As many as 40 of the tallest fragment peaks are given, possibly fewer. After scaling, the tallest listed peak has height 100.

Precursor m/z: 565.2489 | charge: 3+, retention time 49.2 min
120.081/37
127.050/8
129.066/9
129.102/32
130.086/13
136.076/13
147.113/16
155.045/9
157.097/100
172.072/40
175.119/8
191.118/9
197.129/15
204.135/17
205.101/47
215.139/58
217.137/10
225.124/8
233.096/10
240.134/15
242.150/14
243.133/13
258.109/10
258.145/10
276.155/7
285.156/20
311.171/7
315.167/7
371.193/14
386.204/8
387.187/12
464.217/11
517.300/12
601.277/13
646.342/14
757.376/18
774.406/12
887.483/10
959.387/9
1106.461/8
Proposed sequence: TMGNLAFNEDHMEGK (secure, 99%)
Backbone bonds with an ion: 7 of 14
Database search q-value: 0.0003
Protein match: Conserved domain protein (TDE_2218, Q73KK0)
Protein's organism: Treponema denticola
Measured neutral mass: 1692.725 Da
Order taken from the database: T1-M2, G3-A6, N8-D10, M12-E13
Peak annotations: 147.113 (y1), 204.135 (y2), 464.217 (y4), 601.277 (y5), 959.387 (y8), 1106.461 (y9), 233.096 (b2), 129.102 (y1-H2O), 130.086 (y1-NH3), 315.167 (y3-H2O), 205.101 (a2), 285.156 (internal GNL), 120.081 (imm(F))

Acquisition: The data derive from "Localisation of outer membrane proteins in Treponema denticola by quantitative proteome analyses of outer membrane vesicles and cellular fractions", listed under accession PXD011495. The sample is from Treponema denticola ATCC 35405. Sample conditions: strain: ATCC 35405. Enzyme: trypsin. Spectra were acquired by HCD fragmentation; the instrument was Q Exactive.